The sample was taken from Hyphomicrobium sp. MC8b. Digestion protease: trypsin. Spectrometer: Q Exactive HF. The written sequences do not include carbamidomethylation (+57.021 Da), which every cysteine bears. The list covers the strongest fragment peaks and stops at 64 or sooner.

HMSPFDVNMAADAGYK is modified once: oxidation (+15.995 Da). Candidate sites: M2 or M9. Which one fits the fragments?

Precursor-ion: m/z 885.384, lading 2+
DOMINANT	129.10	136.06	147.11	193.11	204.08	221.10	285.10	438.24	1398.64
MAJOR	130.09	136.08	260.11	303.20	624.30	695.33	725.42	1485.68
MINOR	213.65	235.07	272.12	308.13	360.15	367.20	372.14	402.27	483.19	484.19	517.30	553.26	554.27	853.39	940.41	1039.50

Modification at M2 explains b2+ at 285.10, y13+ at 1398.64 and y14+ at 1485.68; modification at M9 does not. With the modification at M2, the peptide reads HM[Oxidation]SPFDVNMAADAGYK.

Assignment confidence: 99%
Identified fragments: y1-H2O+ (129.10) | y1-NH3+ (130.09) | imm Y (136.08) | y1+ (147.11) | b2-CH4SO+ (221.10) | M[Oxidation]S internal (235.07) | b2+ (285.10) | b3-CH4SO+ (308.13) | PFD internal (360.15) | y3+ (367.20) | b3+ (372.14) | y4+ (438.24) | y5+ (553.26) | y6+ (624.30) | y7+ (695.33) | precursor-CH4SO++ (853.39) | y9+ (940.41) | y10+ (1039.50) | y13+ (1398.64) | y14+ (1485.68)